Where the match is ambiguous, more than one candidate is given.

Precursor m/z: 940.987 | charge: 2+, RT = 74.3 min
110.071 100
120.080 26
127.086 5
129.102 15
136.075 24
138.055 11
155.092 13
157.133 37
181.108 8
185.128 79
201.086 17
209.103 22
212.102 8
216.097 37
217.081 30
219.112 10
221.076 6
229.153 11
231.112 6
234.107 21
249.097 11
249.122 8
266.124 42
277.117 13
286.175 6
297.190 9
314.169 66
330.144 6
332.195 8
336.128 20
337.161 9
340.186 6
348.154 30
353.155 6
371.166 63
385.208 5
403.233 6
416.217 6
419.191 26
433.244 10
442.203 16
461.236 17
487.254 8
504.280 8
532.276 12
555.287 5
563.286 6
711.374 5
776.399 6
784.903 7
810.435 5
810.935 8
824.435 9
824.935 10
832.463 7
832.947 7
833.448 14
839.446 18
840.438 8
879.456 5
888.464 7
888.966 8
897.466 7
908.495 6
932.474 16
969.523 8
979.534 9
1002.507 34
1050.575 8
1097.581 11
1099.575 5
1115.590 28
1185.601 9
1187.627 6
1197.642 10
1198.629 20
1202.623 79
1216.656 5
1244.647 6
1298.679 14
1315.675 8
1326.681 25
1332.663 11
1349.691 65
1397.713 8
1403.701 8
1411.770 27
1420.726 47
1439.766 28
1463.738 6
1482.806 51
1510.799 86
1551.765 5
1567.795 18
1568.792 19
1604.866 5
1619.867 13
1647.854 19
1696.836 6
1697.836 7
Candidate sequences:
  LAEFAFSLYRQLAHQS [0.99]
Modifications: none
Chemical formula: C87H129N23O24
Theoretical neutral mass: 1879.9581 Da
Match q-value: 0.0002
From protein: Alpha-1-antitrypsin (SERPINA1, P01009)
Protein's organism: Homo sapiens
Neutral mass: 1879.959 Da
Peak identities: 234.107 y2, 371.166 y3, 442.203 y4, 555.287 y5, 839.446 y7, 1002.507 y8, 1115.590 y9, 1202.623 y10, 1349.691 y11, 1420.726 y12, 1567.795 y13, 1696.836 y14, 185.128 b2, 314.169 b3, 461.236 b4, 532.276 b5, 879.456 b8, 1198.629 b10, 1326.681 b11, 1439.766 b12, 1510.799 b13, 1647.854 b14, 824.435 b14++, 888.464 b15++, 216.097 y2-H2O, 217.081 y2-NH3, 353.155 y3-H2O, 1097.581 y9-H2O, 1185.601 y10-NH3, 1332.663 y11-NH3, 1403.701 y12-NH3, 711.374 b12-H2O++, 157.133 a2, 286.175 a3, 433.244 a4, 504.280 a5, 1298.679 a11, 1411.770 a12, 1482.806 a13, 1619.867 a14, 932.474 precursor-NH3++, 181.108 internal AH-CO, 201.086 internal AE, 209.103 internal AH, 219.112 internal FA, 249.122 internal EF-CO, 266.124 internal HQ, 277.117 internal EF, 330.144 internal AEF-H2O, 337.161 internal AHQ, 348.154 internal AEF, 419.191 internal AEFA, 110.071 H immonium, 120.080 F immonium, 136.075 Y immonium, 824.935 b14++ M+1, 888.966 b15++ M+1, 1568.792 y13 M+1, 1697.836 y14 M+1

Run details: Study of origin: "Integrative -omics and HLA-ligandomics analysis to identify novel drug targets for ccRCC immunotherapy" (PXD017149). This sample is of Homo sapiens origin. Recorded for this sample: material: tumor tissue; clinical group: clear cell renal cell carcinoma; extract: HLA class II peptides (Tü39 and L243 immunoprecipitation). Protease: none. Run on LTQ Orbitrap, fragmented with HCD.